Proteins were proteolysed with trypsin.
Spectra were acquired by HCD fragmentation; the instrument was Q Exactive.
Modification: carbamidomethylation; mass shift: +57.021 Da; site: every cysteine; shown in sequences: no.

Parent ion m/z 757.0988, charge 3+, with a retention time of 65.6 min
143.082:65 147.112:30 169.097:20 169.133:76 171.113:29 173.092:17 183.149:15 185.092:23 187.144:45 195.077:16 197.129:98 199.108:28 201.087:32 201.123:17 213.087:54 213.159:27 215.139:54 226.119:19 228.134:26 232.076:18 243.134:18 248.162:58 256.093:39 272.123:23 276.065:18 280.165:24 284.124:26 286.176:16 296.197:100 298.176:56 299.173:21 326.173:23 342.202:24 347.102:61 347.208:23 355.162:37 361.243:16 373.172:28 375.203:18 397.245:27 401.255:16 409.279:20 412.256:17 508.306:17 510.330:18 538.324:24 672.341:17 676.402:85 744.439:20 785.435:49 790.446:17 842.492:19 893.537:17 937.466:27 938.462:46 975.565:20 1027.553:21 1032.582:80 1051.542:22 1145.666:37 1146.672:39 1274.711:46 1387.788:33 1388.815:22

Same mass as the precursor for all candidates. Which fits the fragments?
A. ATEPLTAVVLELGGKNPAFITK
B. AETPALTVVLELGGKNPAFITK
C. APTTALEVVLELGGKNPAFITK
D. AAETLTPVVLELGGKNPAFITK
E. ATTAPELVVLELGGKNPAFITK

Option D: AAETLTPVVLELGGKNPAFITK. The matched b and y ions number 12 for A, 12 for B, 12 for C, 14 for D and 12 for E.

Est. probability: 99%
Ion assignments: b2 = 143.08, y1 = 147.11, internal LGG = 228.13, y2 = 248.16, b3 = 272.12, internal TPV-H2O = 280.17, internal PVV = 296.20, internal TPV = 298.18, internal VLE = 342.20, b4-H2O = 355.16, y3 = 361.24, b4 = 373.17, internal TPVV = 397.25, internal PVVL = 409.28, y4 = 508.31, internal PVVLE = 538.32, y6 = 676.40, y7 = 790.45, y9 = 975.57, y10 = 1032.58, y11 = 1145.67, y11 isotope = 1146.67, y12 = 1274.71, y13 = 1387.79